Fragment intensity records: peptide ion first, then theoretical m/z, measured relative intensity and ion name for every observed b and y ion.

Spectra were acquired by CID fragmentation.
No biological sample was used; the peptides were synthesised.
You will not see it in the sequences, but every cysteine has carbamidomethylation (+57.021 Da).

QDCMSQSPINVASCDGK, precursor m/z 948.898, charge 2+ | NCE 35
319.161, 2% y3
404.123, 5% b3
425.690, 1% y8²⁺
479.192, 10% y4
530.758, 1% y10²⁺
535.164, 4% b4
566.224, 35% y5
574.274, 1% y11²⁺
622.196, 6% b5
637.261, 52% y6
638.304, 8% y12²⁺
681.820, 1% y13²⁺
736.329, 19% y7
747.340, 1% y14²⁺
750.255, 9% b6
827.355, 11% y15²⁺
837.287, 15% b7
850.372, 49% y8
884.869, 7% y16²⁺
934.339, 3% b8
963.456, 2% y9
1047.423, 14% b9
1060.509, 100% y10
1147.541, 85% y11
1161.466, 5% b10
1260.535, 16% b11
1275.600, 11% y12
1331.572, 12% b12
1362.632, 30% y13
1418.604, 5% b13
1493.672, 5% y14
1578.635, 2% b14
1653.703, 3% y15
1693.661, 5% b15

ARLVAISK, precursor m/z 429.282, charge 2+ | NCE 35
147.113, 17% y1
228.146, 4% b2
234.145, 41% y2
312.713, 2% b6²⁺
315.713, 3% y6²⁺
341.230, 4% b3
347.229, 9% y3
356.229, 2% b7²⁺
393.763, 3% y7²⁺
418.266, 10% y4
440.298, 8% b4
511.335, 24% b5
517.334, 4% y5
624.419, 100% b6
630.419, 16% y6
711.451, 51% b7

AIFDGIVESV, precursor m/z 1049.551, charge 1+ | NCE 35
433.229, 2% y4
447.224, 3% b4
504.245, 8% b5
546.313, 4% y5
603.335, 9% y6
617.329, 31% b6
716.398, 36% b7
718.362, 20% y7
845.440, 64% b8
865.430, 11% y8
932.472, 100% b9
978.514, 1% y9

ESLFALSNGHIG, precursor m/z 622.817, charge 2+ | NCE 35
326.182, 3% y3
330.166, 5% b3
349.185, 1% y7²⁺
383.204, 8% y4
458.238, 6% y9²⁺
477.234, 7% b4
497.247, 24% y5
514.780, 12% y10²⁺
528.759, 8% b10²⁺
548.271, 22% b5
558.296, 4% y11²⁺
584.279, 100% y6
585.301, 51% b11²⁺
661.356, 17% b6
697.363, 39% y7
748.388, 5% b7
768.400, 41% y8
862.430, 3% b8
915.468, 22% y9
919.452, 1% b9
1028.552, 4% y10
1056.511, 4% b10

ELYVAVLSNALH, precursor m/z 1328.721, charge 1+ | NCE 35
454.241, 3% y4
541.273, 8% y5
576.303, 6% b5
654.357, 12% y6
675.371, 11% b6
753.425, 8% y7
788.455, 13% b7
824.462, 8% y8
875.487, 6% b8
923.531, 5% y9
989.530, 3% b9
1060.567, 100% b10
1086.594, 10% y10
1173.651, 15% b11
1199.678, 1% y11

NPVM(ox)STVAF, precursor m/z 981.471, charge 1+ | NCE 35
311.171, 1% b3
458.207, 9% b4
545.239, 5% b5
646.286, 18% b6
671.307, 11% y6
745.355, 100% b7
770.375, 4% y7
816.392, 82% b8
867.428, 11% y8

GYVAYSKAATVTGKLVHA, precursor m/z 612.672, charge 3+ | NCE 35
221.092, 9% b2
227.114, 6% y2
284.184, 4% y5²⁺
320.160, 14% b3
326.182, 4% y3
363.219, 11% y7²⁺
385.198, 6% b7²⁺
391.198, 9% b4
412.753, 7% y8²⁺
420.716, 3% b8²⁺
439.266, 7% y4
456.235, 4% b9²⁺
463.277, 9% y9²⁺
498.795, 24% y10²⁺
506.759, 31% b10²⁺
534.314, 14% y11²⁺
554.261, 30% b5
556.293, 23% b11²⁺
567.361, 23% y5
598.362, 70% y12²⁺
606.817, 6% b12²⁺
624.383, 17% y6
635.327, 7% b13²⁺
641.293, 11% b6
641.878, 36% y13²⁺
699.375, 14% b14²⁺
723.409, 66% y14²⁺
725.430, 39% y7
755.917, 19% b15²⁺
758.928, 100% y15²⁺
769.388, 17% b7
805.451, 40% b16²⁺
808.462, 54% y16²⁺
824.499, 16% y8
840.425, 7% b8
873.981, 20% b17²⁺
889.994, 3% y17²⁺
911.462, 6% b9
925.547, 7% y9
996.584, 10% y10
1012.510, 6% b10
1111.578, 6% b11

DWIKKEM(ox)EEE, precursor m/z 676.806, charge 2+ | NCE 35
277.103, 5% y2
302.114, 65% b2
406.146, 5% y3
415.198, 15% b3
526.252, 30% y8²⁺
538.758, 5% b8²⁺
543.293, 10% b4
553.181, 20% y4
603.279, 25% b9²⁺
619.292, 100% y9²⁺
800.430, 30% b6
810.319, 40% y6
938.414, 55% y7
947.466, 10% b7
1051.498, 25% y8
1076.508, 5% b8

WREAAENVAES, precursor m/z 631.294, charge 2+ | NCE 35
235.092, 4% y2
306.130, 5% y3
343.188, 4% b2
405.198, 2% y4
429.199, 2% b7²⁺
472.230, 4% b3
478.733, 13% b8²⁺
514.251, 14% b9²⁺
519.241, 5% y5
538.254, 2% y10²⁺
543.267, 10% b4
578.773, 100% b10²⁺
614.305, 23% b5
719.321, 2% y7
743.347, 11% b6
857.390, 6% b7
919.400, 2% y9
956.458, 28% b8
1027.496, 31% b9

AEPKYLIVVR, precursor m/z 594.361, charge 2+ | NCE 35
373.256, 2% y3
445.795, 2% y7²⁺
486.340, 4% y4
494.321, 100% y8²⁺
558.842, 1% y9²⁺
599.424, 4% y5
762.487, 21% y6
890.582, 2% y7
987.635, 7% y8

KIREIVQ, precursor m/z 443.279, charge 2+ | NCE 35
147.076, 39% y1
242.186, 2% b2
246.145, 15% y2
320.711, 1% b5²⁺
359.229, 2% y3
370.245, 38% b6²⁺
379.232, 26% y6²⁺
398.287, 6% b3
488.271, 2% y4
527.330, 6% b4
640.414, 21% b5
644.373, 17% y5
739.482, 100% b6
757.457, 38% y6

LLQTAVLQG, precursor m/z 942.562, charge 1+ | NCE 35
355.234, 3% b3
456.282, 2% b4
527.319, 11% b5
588.335, 6% y6
626.387, 70% b6
716.394, 4% y7
739.471, 72% b7
867.530, 100% b8

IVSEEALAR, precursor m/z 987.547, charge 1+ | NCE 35
300.192, 1% b3
429.234, 3% b4
430.277, 96% y4
558.277, 8% b5
559.320, 100% y5
629.314, 36% b6
688.362, 14% y6
742.398, 18% b7
775.394, 24% y7
813.435, 13% b8
874.463, 16% y8

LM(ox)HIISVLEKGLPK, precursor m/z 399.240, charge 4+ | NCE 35
199.596, 12% b3²⁺
244.166, 3% y2
271.687, 1% y5²⁺
312.681, 2% b5²⁺
356.197, 1% b6²⁺
357.250, 1% y3
361.897, 1% y10³⁺
392.750, 5% y7²⁺
414.271, 5% y4
442.284, 4% y8²⁺
445.278, 2% y12³⁺
483.283, 1% b13³⁺
485.800, 100% y9²⁺
494.290, 18% y13³⁺
511.270, 7% b4
542.366, 13% y5
598.884, 2% y11²⁺
624.354, 1% b5
667.414, 2% y12²⁺
671.409, 2% y6
675.894, 1% b12²⁺
784.493, 3% y7